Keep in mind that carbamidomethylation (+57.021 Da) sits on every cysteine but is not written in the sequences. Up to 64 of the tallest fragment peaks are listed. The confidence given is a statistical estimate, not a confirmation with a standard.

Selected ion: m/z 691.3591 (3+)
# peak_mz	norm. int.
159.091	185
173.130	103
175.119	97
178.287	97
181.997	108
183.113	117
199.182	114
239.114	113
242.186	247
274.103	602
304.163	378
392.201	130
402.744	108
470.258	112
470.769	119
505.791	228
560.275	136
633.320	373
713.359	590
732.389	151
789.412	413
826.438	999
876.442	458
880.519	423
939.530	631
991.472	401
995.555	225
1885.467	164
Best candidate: (+43.01)-RPVTTDLLAADSGVTLDER - favoured, 80%
Measured neutral mass: 2071.055 Da
Explained peaks: [(175.119, "y1"), (274.103, "internal-ADS"), (304.163, "y2"), (505.791, "b9++"), (633.320, "y5"), (713.359, "b6"), (732.389, "y6"), (789.412, "y7"), (826.438, "b7"), (876.442, "y8"), (939.530, "b8"), (991.472, "y9")]

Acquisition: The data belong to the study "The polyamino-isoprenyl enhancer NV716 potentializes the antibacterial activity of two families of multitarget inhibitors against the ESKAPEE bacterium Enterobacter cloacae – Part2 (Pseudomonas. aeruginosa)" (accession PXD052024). Species sampled: Pseudomonas aeruginosa BWHPSA046. Cleavage enzyme: trypsin. Mass spectrometer: Q Exactive Plus. These are deconvoluted peaks, so an ion of higher charge, the precursor included, can appear at its 1+ m/z.